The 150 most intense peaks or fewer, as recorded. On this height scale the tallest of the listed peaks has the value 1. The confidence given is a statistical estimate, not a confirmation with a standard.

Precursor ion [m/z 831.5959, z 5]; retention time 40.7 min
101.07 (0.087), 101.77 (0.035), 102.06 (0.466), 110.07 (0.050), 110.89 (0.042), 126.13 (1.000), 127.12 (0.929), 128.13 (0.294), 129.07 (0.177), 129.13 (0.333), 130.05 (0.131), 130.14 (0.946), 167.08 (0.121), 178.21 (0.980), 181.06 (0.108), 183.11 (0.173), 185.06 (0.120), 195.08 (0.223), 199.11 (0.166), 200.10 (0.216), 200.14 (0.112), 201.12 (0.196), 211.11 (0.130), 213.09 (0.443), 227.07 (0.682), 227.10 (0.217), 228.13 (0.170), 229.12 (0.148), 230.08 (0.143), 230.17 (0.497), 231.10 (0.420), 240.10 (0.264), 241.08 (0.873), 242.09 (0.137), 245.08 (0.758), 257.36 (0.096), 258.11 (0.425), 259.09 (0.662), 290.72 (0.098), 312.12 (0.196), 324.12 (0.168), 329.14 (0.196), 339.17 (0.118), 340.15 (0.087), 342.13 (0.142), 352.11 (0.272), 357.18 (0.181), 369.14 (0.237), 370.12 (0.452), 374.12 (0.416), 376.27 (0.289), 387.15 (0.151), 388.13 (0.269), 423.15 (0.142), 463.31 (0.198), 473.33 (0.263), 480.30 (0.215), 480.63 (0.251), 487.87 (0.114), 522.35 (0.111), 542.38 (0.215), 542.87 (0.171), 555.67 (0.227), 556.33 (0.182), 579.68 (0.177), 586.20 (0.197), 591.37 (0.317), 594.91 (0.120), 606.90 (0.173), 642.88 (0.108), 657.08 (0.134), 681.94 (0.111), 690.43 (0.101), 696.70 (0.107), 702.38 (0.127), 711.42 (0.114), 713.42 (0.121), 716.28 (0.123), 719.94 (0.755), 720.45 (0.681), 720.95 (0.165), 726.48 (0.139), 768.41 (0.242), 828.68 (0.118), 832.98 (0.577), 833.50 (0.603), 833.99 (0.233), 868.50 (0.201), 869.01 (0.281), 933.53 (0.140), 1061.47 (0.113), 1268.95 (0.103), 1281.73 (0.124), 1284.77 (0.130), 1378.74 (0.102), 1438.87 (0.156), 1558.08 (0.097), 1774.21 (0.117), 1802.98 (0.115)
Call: [Acetyl]-SDEETEQVEEEAQEEEVQEEAPEPEEK[TMT6plex]PRPK[TMT6plex]
Estimated probability: 90%
Formula: C168[13C]8H275N41[15N]2O72
Intensity explained: 47%
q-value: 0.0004
Source protein: Isoform B3e17 of Troponin T, fast skeletal muscle (Tnnt3, Q9QZ47-10)
Residues: 2-32
Organism: Mus musculus
Measured neutral mass: 4152.943 Da
Order not shown by the fragments: S1-D2, E4-E20, P22-E23, P24-E25, P28-R29
What each peak is: 101.07 = immonium Q, 102.06 = a1, 126.13 = tag reporter, 127.12 = tag reporter, 128.13 = tag reporter, 129.13 = tag reporter, 130.14 = tag reporter, 227.07 = b2-H2O, 230.17 = tag ion, 245.08 = b2, 329.14 = internal EAQ, 339.17 = internal EQV-H2O, 357.18 = internal EQV, 369.14 = internal QEE-H2O, 370.12 = internal EEE-H2O, 374.12 = b3, 376.27 = y1, 387.15 = internal QEE, 388.13 = internal EEE, 473.33 = y2, 480.30 = y8 3+, 542.38 = y5 2+, 555.67 = y10 3+, 586.20 = b5-H2O, 606.90 = y6 2+, 711.42 = y8-NH3 2+, 719.94 = y8 2+, 720.45 = y8 2+ M+1, 720.95 = y8 2+ M+2, 726.48 = y4, 868.50 = y11 2+, 869.01 = y11 2+ M+1, 1438.87 = y8

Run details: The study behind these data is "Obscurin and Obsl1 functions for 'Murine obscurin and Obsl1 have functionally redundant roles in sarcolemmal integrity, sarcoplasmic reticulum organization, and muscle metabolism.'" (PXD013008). The analysed material came from Mus musculus. Conditions of this sample: run type: fraction series; material: tibialis anterior muscle. Digestion enzyme: trypsin. The peptide ions were fragmented by HCD; the mass spectrometer was LTQ Orbitrap Elite.